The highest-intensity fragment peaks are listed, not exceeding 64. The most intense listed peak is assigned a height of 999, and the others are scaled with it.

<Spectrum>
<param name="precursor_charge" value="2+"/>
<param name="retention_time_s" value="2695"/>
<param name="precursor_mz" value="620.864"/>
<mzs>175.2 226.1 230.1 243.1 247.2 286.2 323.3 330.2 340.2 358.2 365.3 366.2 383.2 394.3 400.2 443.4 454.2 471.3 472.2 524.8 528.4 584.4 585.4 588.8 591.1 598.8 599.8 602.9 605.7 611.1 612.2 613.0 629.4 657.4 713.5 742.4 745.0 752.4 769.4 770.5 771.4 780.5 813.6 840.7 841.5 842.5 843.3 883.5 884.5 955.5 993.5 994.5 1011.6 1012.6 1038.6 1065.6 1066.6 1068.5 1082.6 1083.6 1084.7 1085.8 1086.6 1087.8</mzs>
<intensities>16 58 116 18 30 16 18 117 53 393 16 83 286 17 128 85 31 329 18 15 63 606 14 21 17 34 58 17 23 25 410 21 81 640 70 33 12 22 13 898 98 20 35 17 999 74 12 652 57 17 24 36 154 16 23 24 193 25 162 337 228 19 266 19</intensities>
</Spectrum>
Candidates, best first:
1. (tmt)-QIGEIAPQR [very strong]
Modified residues: a TMT 6/10/11-plex tag on the N-terminus
Calculated monoisotopic mass: 1239.7138 Da
Source protein: FAST kinase domain-containing protein 5, mitochondrial (FASTKD5, Q7L8L6)
Position in protein: 376-384
Fragment ions:
175.2,y1
330.2,a1
358.2,b1
383.2,y3-17
400.2,y3
443.4,a2
471.3,y4 or b2
528.4,b3
584.4,y5
585.4,y5 iso1
612.2,p-18(2+)
629.4,a4
657.4,b4
713.5,y6
742.4,a5
770.5,y7
771.4,y7 iso1
813.6,a6
841.5,b6
842.5,b6 iso1
883.5,y8
884.5,y8 iso1
1038.6,a8
1066.6,b8

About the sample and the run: The sample was prepared from Homo sapiens. Experimental condition: fraction: 18. The proteins were cleaved with trypsin. The measurements used Orbitrap Fusion Lumos as the mass spectrometer and CID for fragmentation. MS2 resolution: low (0.5 m/z tolerance).